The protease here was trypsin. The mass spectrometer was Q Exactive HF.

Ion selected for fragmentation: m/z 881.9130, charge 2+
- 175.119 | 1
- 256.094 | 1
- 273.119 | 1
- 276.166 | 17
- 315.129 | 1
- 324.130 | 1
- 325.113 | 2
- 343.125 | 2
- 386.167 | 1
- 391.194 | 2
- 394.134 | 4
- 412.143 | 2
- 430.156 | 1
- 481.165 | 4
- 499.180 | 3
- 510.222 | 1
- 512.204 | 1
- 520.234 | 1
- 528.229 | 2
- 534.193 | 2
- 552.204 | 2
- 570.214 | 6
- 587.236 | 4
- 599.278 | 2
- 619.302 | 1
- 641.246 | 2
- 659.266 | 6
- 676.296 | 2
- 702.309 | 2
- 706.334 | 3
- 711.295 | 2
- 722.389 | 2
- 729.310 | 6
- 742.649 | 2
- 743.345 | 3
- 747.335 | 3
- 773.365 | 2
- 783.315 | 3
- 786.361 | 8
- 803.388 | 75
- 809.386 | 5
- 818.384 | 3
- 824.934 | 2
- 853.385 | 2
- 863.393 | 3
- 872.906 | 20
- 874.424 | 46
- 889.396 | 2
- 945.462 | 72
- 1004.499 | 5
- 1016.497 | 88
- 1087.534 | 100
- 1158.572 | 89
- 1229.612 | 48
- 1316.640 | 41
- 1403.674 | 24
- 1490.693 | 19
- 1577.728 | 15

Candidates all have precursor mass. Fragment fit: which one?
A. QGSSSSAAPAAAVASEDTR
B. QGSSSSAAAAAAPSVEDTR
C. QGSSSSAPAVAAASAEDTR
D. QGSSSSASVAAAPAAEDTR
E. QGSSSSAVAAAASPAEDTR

Answer: B

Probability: 99%
Labelled peaks: 175.119 (y1) | 276.166 (y2) | 391.194 (y3) | 520.234 (y4) | 619.302 (y5) | 706.334 (y6) | 803.388 (y7) | 874.424 (y8) | 945.462 (y9) | 1016.497 (y10) | 1087.534 (y11) | 1158.572 (y12) | 1229.612 (y13) | 1316.640 (y14) | 1403.674 (y15) | 1490.693 (y16) | 1577.728 (y17) | 273.119 (b3) | 889.396 (b11) | 786.361 (y7-NH3) | 256.094 (b3-NH3) | 343.125 (b4-NH3) | 430.156 (b5-NH3) | 587.236 (b7-H2O) | 659.266 (b8-NH3) | 729.310 (b9-H2O) | 872.906 (p-H2O^2+) | 528.229 (int. PSVED)